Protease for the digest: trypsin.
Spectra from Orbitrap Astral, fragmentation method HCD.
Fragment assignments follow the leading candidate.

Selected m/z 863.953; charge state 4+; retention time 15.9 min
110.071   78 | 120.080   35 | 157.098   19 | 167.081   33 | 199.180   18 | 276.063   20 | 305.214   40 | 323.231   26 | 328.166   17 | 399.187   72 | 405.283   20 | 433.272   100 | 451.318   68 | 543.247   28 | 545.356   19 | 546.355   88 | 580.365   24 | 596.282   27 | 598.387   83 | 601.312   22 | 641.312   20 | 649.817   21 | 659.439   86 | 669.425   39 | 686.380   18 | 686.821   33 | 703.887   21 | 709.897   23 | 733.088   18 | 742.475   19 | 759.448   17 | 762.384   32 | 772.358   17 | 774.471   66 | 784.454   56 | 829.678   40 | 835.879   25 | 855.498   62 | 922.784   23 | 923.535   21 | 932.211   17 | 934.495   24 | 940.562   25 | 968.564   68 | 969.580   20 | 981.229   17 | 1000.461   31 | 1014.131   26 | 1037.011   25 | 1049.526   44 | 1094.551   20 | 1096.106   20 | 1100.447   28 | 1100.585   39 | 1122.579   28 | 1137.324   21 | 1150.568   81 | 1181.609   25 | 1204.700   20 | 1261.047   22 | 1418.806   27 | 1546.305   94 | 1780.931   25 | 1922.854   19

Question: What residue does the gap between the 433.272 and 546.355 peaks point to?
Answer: The gap equals 113.083 and corresponds to leucine or isoleucine (L/I), which has a residue mass of 113.084.

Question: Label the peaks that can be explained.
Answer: 451.318 is y1 +K(+304.21), 598.387 is y2 +F, 669.425 is y3 +A, 784.454 is y4 +D, 855.498 is y5 +A, 968.564 is y6 +L, 1204.700 is y8 +HV, 1418.806 is y10 +DV, 709.897 is y10^2, 433.272 is b1 +(+304.21)-Q, 546.355 is b2 +L, 659.439 is b3 +L, 774.471 is b4 +D, 934.495 is b5 +C(+57.02), 1049.526 is b6 +D, 1150.568 is b7 +T, 405.283 is a1, 1122.579 is a7, 276.063 is DC(+57.02) internal, 399.187 is PSVD internal, 641.312 is PSVDLE internal, 110.071 is imm(H), 120.080 is imm(F), 305.214 is tag ion

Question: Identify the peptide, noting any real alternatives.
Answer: (+304.21)-QLLDC(+57.02)DTPSVDLEMIDVHVLADAFK(+304.21) - almost certain

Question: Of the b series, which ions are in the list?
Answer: b1, b2, b3, b4, b5, b6 and b7.

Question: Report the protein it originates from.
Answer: Phosphatidylinositol 3-kinase regulatory subunit alpha (PIK3R1, P27986), residues 163 to 187.